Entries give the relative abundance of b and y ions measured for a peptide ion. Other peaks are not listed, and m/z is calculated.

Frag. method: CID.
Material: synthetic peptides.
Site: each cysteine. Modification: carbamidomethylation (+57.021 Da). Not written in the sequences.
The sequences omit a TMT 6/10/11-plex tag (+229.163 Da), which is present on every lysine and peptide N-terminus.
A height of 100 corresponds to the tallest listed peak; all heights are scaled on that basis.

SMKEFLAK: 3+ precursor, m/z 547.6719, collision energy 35
188.642;3 <y1^2+>
317.202;8 <b1>
376.276;23 <y1>
403.254;21 <b3^2+>
447.313;55 <y2>
448.243;14 <b2>
467.775;100 <b4^2+>
541.309;33 <b5^2+>
560.397;28 <y3>
597.852;67 <b6^2+>
633.370;35 <b7^2+>
662.907;32 <y7^2+>
707.465;59 <y4>
805.501;1 <b3>
836.508;12 <y5>
934.543;2 <b4>
1081.612;2 <b5>
1194.696;2 <b6>
1265.733;2 <b7>

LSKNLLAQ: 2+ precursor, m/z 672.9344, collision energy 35
218.114;1 <y2>
343.254;6 <b1>
430.286;2 <b2>
444.282;5 <y4>
451.297;23 <b4^2+>
507.839;77 <b5^2+>
564.381;100 <b6^2+>
599.900;96 <b7^2+>
787.544;2 <b3>
901.587;3 <b4>
915.582;2 <y6>
1002.615;11 <y7>
1014.671;4 <b5>
1127.755;5 <b6>
1198.792;5 <b7>

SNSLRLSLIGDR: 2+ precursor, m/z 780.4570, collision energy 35
317.202;2 <b1>
347.167;1 <y3>
431.245;2 <b2>
518.277;3 <b3>
550.835;2 <b8^2+>
565.338;2 <y10^2+>
573.336;3 <y5>
607.377;5 <b9^2+>
622.359;4 <y11^2+>
631.361;2 <b4>
635.888;2 <b10^2+>
660.367;4 <y6>
693.401;100 <b11^2+>
773.452;7 <y7>
787.462;4 <b5>
900.546;2 <b6>
929.553;1 <y8>
987.578;3 <b7>
1042.637;1 <y9>
1100.662;2 <b8>
1129.669;1 <y10>
1213.747;3 <b9>
1270.768;2 <b10>
1385.795;96 <b11>

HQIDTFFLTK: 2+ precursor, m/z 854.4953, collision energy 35
367.229;15 <b1>
376.276;52 <y1>
442.776;1 <y5^2+>
477.323;26 <y2>
486.261;2 <b6^2+>
495.288;24 <b2>
590.407;28 <y3>
607.355;4 <y8^2+>
608.372;20 <b3>
616.337;2 <b8^2+>
666.861;70 <b9^2+>
671.384;3 <y9^2+>
723.399;100 <b4>
737.476;29 <y4>
824.446;20 <b5>
884.544;14 <y5>
971.515;13 <b6>
985.592;73 <y6>
1100.619;30 <y7>
1118.583;16 <b7>
1213.703;33 <y8>
1231.667;18 <b8>
1332.715;17 <b9>
1341.762;30 <y9>

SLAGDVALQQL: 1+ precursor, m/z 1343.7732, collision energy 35
430.286;5 <b2>
501.323;10 <b3>
558.345;6 <b4>
673.372;100 <b5>
772.440;51 <b6>
843.477;78 <b7>
914.494;1 <y9>
956.561;72 <b8>
1027.578;2 <y10>
1084.620;83 <b9>
1212.679;70 <b10>